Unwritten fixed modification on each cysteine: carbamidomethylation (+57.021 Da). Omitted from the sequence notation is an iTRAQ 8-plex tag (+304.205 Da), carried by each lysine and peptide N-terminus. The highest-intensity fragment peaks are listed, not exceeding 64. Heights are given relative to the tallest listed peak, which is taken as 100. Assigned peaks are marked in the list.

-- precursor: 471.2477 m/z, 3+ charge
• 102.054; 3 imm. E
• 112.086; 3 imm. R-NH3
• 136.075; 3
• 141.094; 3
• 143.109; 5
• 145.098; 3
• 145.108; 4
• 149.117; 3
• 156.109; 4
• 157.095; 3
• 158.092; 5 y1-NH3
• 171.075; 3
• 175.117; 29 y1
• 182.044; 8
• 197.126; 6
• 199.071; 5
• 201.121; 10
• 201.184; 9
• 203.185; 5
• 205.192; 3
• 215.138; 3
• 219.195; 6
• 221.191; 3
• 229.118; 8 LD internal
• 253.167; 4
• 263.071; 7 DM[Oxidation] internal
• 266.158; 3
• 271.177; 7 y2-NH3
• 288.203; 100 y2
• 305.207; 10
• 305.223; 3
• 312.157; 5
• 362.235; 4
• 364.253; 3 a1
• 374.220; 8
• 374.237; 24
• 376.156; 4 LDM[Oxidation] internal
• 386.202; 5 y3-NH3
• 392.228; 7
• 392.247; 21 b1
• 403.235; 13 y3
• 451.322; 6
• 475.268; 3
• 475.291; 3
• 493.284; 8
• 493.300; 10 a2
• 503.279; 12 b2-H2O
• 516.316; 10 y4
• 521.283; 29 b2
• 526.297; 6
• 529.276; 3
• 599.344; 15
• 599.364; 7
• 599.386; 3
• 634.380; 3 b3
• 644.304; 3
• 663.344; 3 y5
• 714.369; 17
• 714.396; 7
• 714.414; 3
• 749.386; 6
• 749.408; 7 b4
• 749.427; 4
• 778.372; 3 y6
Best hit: SELDM[Oxidation]LDIR, confident, 99%
Modifications: oxidation on M5 | Molecular formula: C52[13C]7H102N15[15N]O21S | Theoretical neutral mass: 1410.7331 Da | Mass error: -8.4 ppm | Cleavages seen: 8 of 8 | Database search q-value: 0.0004 | Protein: Annexin (ANXA6, A0ABI7Y8N5) | Species: Felis catus | Order not fixed by the main ion series: none

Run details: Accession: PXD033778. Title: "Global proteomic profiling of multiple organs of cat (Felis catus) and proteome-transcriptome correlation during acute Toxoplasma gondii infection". The material is from Felis catus. Digest: trypsin. MS used: TripleTOF 5600.